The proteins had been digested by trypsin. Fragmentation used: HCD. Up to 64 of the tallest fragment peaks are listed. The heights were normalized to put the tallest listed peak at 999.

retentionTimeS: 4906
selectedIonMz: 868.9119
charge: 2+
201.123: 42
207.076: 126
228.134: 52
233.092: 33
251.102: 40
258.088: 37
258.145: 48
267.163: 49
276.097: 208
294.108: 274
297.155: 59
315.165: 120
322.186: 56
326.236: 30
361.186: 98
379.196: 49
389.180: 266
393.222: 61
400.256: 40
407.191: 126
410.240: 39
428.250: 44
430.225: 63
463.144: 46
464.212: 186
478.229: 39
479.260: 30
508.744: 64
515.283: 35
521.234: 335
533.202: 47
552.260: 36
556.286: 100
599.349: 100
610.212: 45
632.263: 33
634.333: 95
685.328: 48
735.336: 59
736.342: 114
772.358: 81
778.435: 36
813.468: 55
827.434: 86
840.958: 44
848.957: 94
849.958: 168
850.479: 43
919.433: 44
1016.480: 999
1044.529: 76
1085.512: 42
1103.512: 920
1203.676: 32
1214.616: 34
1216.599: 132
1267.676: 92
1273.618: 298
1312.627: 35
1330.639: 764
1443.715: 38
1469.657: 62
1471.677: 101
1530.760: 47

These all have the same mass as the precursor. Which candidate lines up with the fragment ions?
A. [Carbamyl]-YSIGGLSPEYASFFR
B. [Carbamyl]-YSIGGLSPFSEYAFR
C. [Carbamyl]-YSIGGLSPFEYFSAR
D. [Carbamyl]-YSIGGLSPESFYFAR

B
Ion types: b and y; matched: 17 for A, 20 for B, 16 for C and 17 for D.

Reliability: very strong, 99%
Peak labels:
mz,ion
201.123,int. SI
207.076,b1
228.134,int. IGG
258.145,int. SIG
276.097,b2-H2O
294.108,b2
315.165,int. SIGG
322.186,y2
379.196,a3
389.180,b3-H2O
393.222,y3
407.191,b3
464.212,b4
508.744,y8++
521.234,b5
552.260,y9++
556.286,y4
685.328,y5
772.358,y6
919.433,y7
1016.480,y8
1103.512,y9
1216.599,y10
1273.618,y11
1312.627,y12-H2O
1330.639,y12
1443.715,y13
1530.760,y14